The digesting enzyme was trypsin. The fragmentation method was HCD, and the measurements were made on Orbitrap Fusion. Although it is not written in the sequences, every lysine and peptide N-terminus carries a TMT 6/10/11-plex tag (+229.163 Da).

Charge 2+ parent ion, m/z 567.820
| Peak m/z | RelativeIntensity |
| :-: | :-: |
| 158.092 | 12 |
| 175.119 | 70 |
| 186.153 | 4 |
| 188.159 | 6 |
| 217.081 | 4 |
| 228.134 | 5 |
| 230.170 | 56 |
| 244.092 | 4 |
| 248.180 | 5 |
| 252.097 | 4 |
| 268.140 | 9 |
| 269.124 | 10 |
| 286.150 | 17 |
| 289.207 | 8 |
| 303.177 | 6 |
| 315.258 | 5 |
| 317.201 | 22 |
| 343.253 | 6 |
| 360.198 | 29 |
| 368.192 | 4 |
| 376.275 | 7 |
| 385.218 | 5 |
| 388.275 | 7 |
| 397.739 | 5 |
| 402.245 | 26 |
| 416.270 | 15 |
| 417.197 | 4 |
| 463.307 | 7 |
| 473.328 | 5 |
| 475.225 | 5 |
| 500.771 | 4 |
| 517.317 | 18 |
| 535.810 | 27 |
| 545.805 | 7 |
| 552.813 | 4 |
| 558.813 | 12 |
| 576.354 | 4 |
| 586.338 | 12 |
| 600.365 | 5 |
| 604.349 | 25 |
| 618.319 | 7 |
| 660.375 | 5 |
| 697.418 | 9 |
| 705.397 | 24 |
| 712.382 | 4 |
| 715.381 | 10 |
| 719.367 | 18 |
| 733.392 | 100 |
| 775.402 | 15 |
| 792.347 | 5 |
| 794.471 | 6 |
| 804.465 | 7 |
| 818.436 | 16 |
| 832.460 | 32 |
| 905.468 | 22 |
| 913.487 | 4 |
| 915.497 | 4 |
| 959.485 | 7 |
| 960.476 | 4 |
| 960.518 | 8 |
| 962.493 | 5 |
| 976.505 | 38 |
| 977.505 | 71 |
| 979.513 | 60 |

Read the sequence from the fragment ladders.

A neutral mass of 1133.625 Da follows from the precursor at m/z 567.820 with charge 2+.

y series | from C-terminus | start H2O + H+ (19.018):
y1 175.119: +156.101 = R
y2 303.177: +128.058 = Q
y3 402.245: +99.068 = V
y5 618.319: +216.074 = a gap (could be C + L/I, or D + T, or E + S, in either order)
y6 719.367: +101.048 = T
y7 818.436: +99.069 = V
Gap from the last y ion to MH+: 316.20 = S with the terminal +229.16

b ladder, starting at 1.007 for a proton, read from the N-terminus:
b1 317.201: +316.194 = S with the terminal +229.16
b2 416.270: +99.069 = V
b3 517.317: +101.047 = T
b4 604.349: +87.032 = S
b5 733.392: +129.043 = E
b6 832.460: +99.068 = V
b7 960.518: +128.058 = Q
Taking water and the last b ion from MH+ leaves 156.10 = R

The peptide that matches is SVTSEVQR, with a calculated mass of 1133.624 Da.

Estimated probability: 0.99
Fragment annotation: 175.119 -> y1 | 303.177 -> y2 | 402.245 -> y3 | 618.319 -> y5 | 719.367 -> y6 | 818.436 -> y7 | 317.201 -> b1 | 416.270 -> b2 | 517.317 -> b3 | 604.349 -> b4 | 733.392 -> b5 | 832.460 -> b6 | 960.518 -> b7 | 158.092 -> y1-NH3 | 286.150 -> y2-NH3 | 385.218 -> y3-NH3 | 586.338 -> b4-H2O | 715.381 -> b5-H2O | 289.207 -> a1 | 388.275 -> a2 | 576.354 -> a4 | 705.397 -> a5 | 804.465 -> a6 | 558.813 -> prec-H2O^2 | 217.081 -> int(SE) | 228.134 -> int(VQ) | 417.197 -> int(VTSE) | 230.170 -> cleaved tag